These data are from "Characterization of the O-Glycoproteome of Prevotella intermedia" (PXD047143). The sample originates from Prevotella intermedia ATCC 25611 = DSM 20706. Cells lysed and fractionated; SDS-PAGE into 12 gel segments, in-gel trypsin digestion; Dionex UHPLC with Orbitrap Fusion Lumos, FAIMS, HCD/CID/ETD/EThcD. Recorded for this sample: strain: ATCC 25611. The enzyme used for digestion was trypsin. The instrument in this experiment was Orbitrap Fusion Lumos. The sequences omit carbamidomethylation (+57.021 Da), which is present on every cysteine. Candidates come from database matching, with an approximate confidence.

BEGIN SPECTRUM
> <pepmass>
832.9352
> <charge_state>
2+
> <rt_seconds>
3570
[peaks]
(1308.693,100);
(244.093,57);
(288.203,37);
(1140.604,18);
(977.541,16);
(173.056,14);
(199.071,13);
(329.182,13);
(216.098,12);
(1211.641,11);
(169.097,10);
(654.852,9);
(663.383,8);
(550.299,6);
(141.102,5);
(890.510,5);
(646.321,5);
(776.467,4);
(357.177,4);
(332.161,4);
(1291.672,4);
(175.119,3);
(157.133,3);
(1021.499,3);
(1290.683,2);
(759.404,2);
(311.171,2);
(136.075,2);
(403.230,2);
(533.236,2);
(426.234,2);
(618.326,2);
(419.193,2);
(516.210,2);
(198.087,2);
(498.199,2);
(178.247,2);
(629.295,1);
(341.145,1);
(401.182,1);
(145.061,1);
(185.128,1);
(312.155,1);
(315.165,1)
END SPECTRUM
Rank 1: N(deam)GAIPAYSNLIFDLR (98%)
Elemental formula: C76H117N19O23
Explained intensity: 91%
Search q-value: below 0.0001
Observed mass: 1663.856 Da
Stretches of unproven order: N1-G2
Annotation:
* 175.12 = y1
* 288.20 = y2
* 403.23 = y3
* 550.30 = y4
* 663.38 = y5
* 776.47 = y6
* 890.51 = y7
* 977.54 = y8
* 1140.60 = y9
* 1211.64 = y10
* 1308.69 = y11
* 654.85 = y11^2
* 173.06 = b2
* 244.09 = b3
* 357.18 = b4
* 1290.68 = y11-H2O
* 1291.67 = y11-NH3
* 145.06 = a2
* 216.10 = a3
* 329.18 = a4
* 141.10 = PA-CO internal
* 157.13 = AI-CO internal
* 169.10 = PA internal
* 185.13 = AI internal
* 315.17 = SNL internal
* 332.16 = PAY internal
* 419.19 = PAYS internal
* 533.24 = PAYSN internal
* 646.32 = PAYSNL internal
* 136.08 = imm Y